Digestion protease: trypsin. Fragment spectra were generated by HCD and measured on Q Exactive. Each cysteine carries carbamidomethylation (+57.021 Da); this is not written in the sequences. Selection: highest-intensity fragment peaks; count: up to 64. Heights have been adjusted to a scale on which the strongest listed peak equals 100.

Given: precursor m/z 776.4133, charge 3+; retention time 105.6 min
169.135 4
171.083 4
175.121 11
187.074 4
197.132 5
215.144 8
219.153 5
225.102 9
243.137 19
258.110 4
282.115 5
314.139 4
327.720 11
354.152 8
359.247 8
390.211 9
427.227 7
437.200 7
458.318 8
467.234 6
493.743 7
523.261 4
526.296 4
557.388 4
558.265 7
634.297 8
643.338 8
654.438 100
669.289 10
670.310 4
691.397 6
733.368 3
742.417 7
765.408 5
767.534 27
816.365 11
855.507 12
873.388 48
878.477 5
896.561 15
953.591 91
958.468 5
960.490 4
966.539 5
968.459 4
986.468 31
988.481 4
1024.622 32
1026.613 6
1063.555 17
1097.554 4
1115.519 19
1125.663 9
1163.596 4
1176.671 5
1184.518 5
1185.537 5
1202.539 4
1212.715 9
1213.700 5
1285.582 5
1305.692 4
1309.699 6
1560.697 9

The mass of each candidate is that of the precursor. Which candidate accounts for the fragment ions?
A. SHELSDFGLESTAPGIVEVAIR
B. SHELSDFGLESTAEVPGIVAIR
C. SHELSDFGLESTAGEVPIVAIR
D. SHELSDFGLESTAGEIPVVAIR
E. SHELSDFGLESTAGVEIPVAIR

D = SHELSDFGLESTAGEIPVVAIR. Per candidate, the matched b and y ions number 15 for A, 15 for B, 17 for C, 20 for D and 16 for E.

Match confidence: 99%
Peak assignments: 175.12 (y1 +R), 359.25 (y3 +AI), 458.32 (y4 +V), 557.39 (y5 +V), 654.44 (y6 +P), 327.72 (y6(2+)), 767.53 (y7 +I), 896.56 (y8 +E), 953.59 (y9 +G), 1024.62 (y10 +A), 1125.66 (y11 +T), 1212.72 (y12 +S), 225.10 (b2 +SH), 354.15 (b3 +E), 467.23 (b4 +L), 669.29 (b6 +SD), 816.37 (b7 +F), 873.39 (b8 +G), 437.20 (b8(2+)), 986.47 (b9 +L), 493.74 (b9(2+)), 1115.52 (b10 +E), 558.27 (b10(2+)), 1202.54 (b11 +S), 1560.70 (b15), 878.48 (y17-H2O(2+)), 968.46 (b9-H2O), 1184.52 (b11-H2O), 1285.58 (b12-H2O), 169.14 (int PV-CO), 187.07 (int GE), 197.13 (int PV), 215.14 (int EL-CO), 243.14 (int EL), 258.11 (int AGE)